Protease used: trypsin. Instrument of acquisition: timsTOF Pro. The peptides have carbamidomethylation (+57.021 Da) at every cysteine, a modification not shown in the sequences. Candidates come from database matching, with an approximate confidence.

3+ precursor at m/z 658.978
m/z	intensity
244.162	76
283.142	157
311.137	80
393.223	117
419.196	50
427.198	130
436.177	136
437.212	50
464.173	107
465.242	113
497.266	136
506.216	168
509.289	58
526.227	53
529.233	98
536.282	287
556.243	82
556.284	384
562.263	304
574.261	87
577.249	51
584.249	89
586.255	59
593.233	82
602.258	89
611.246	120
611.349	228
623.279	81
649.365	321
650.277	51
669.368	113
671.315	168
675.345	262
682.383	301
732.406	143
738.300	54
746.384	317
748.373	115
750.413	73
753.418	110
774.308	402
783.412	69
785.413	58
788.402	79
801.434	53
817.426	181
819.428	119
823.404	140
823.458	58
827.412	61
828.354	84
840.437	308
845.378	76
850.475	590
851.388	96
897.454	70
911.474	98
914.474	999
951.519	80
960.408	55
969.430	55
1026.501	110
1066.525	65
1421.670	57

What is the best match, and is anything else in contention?
YFGSFGDVSTPAAIM[Oxidation]GNPK (firm, 99%)

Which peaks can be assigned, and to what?
  244.162 y2
  283.142 a2
  311.137 b2
  562.263 y5
  574.261 a5
  584.249 b5-H2O
  602.258 b5
  611.349 y6-CH4SO
  675.345 y6
  682.383 y7-CH4SO
  746.384 y7
  753.418 y8-CH4SO
  774.308 b7
  817.426 y8
  850.475 y9-CH4SO
  897.454 y9-NH3
  914.474 y9
  951.519 y10-CH4SO
  960.408 b9